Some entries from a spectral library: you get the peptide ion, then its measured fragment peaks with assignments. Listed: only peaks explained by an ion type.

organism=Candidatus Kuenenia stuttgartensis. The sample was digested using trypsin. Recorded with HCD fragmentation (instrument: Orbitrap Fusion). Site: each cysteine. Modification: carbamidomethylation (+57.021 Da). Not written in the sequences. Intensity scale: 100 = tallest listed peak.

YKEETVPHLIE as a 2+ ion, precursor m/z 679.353
136.08:21 imm. Y
173.13:30 internal-TV-CO
199.18:14 internal-LI-CO
201.12:15 internal-TV
207.13:9 internal-PH-CO
227.18:11 internal-LI
235.12:43 internal-PH
258.15:7 internal-KE
261.15:17 y2
275.14:12 b2-NH3
292.17:40 b2
348.20:21 internal-PHL
421.21:21 b3
461.29:19 internal-PHLI
492.75:87 b8(2+)
511.29:9 y4
549.29:30 b9(2+)
590.33:7 y5-H2O
597.83:15 y10(2+)
605.83:9 b10(2+)
608.34:100 y5
707.41:9 y6
732.36:12 b6-H2O
750.37:25 b6
808.46:10 y7
847.42:12 b7
919.49:17 y8-H2O
937.50:15 y8
984.48:21 b8
1048.54:10 y9-H2O
1066.55:48 y9
1097.57:14 b9
Confidence: high

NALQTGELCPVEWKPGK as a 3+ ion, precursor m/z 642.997
129.10:17 y1-H2O
133.04:26 imm. C(cam)
147.11:6 y1
158.09:48 a2
169.13:18 internal-PV-CO
186.09:42 b2
187.07:10 internal-GE
197.13:10 internal-PV
204.14:7 y2
230.11:6 internal-QT
242.15:13 internal-LQ
274.12:5 internal-LC
281.16:7 b3-H2O
282.15:11 b3-NH3
288.12:14 internal-TGE
299.17:41 b3
300.16:8 internal-GEL
301.19:74 y3
315.18:11 internal-WK
326.17:19 internal-PVE
357.16:5 internal-CPV
401.21:9 internal-TGEL
416.18:6 internal-QTGE
429.28:21 y4
470.77:23 y8(2+)
486.20:6 internal-CPVE
511.25:7 b5-NH3
512.25:18 internal-PVEW
550.78:12 y9(2+)
615.37:23 y5
640.35:33 internal-PVEWK
696.34:6 b7-H2O
697.32:5 b7-NH3
700.36:5 y12(2+)
714.35:11 b7
726.40:5 y6-H2O
744.41:33 y6
750.88:12 y13(2+)
805.91:10 y14-H2O(2+)
806.41:14 y14-NH3(2+)
809.42:5 b8-H2O
827.43:5 b8
843.48:11 y7
922.52:5 y8-H2O
940.53:100 y8
1100.56:23 y9
1213.65:8 y10
1399.71:6 y12
Confidence: high

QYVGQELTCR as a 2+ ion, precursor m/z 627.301
129.10:1 internal-VG-CO
136.08:4 imm. Y
157.10:2 internal-VG
175.12:6 y1
186.09:4 internal-GQ
258.11:2 internal-QE
264.14:30 a2
274.12:21 b2-H2O
275.10:5 b2-NH3
285.16:5 internal-VGQ
292.13:15 b2
315.13:3 internal-GQE
318.12:3 y2-NH3
335.15:8 y2
373.19:7 b3-H2O
374.17:10 b3-NH3
391.20:9 b3
394.69:4 y6-H2O(2+)
414.20:1 internal-VGQE
419.17:3 y3-NH3
423.69:2 y7-NH3(2+)
430.21:2 b4-H2O
431.19:4 b4-NH3
436.20:19 y3
448.22:3 b4
481.74:2 y8(2+)
549.28:24 y4
558.27:2 b5-H2O
559.25:1 b5-NH3
618.30:75 precursor-H2O(2+)
660.32:4 y5-H2O
678.33:37 y5
687.31:2 b6-H2O
688.30:4 b6-NH3
788.38:1 y6-H2O
789.36:4 y6-NH3
800.40:1 b7-H2O
806.39:14 y6
845.40:2 y7-H2O
846.38:13 y7-NH3
863.41:100 y7
944.47:1 y8-H2O
945.45:2 y8-NH3
962.48:75 y8
1125.54:7 y9
Confidence: high

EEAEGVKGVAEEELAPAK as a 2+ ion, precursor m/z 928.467
129.10:9 y1-H2O
147.11:11 y1
315.20:100 y3
386.24:25 y4
587.27:9 a6
615.26:12 b6
621.34:9 y12(2+)
699.39:10 y14(2+)
799.43:19 y16(2+)
899.45:9 b9
919.47:34 precursor-H2O(2+)
957.49:17 y9
1113.58:45 y11
1241.68:29 y12
1357.62:11 b13
1541.74:26 b15
Confidence: high

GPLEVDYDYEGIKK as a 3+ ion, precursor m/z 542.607
127.09:76 a2
129.10:50 y1-H2O
130.09:11 y1-NH3
136.08:100 imm. Y
147.11:22 y1
155.08:76 b2
183.15:17 internal-PL-CO
201.12:28 internal-EV-CO
211.15:12 internal-PL
215.14:28 internal-LE-CO
229.12:11 internal-EV
240.17:11 a3
243.14:36 internal-LE
251.10:17 internal-DY-CO
268.17:18 b3
275.21:24 y2
279.10:14 internal-DY
369.22:17 y6(2+)
394.13:12 internal-DYD
397.21:12 b4
445.32:48 y4
508.26:24 y8(2+)
565.78:18 y9(2+)
574.36:39 y5
611.31:12 b6
615.31:24 y10(2+)
670.83:26 y11-H2O(2+)
679.83:14 y11(2+)
736.37:16 y12(2+)
737.42:45 y6
852.45:56 y7
1015.51:37 y8
1130.54:63 y9
1229.61:28 y10
Confidence: high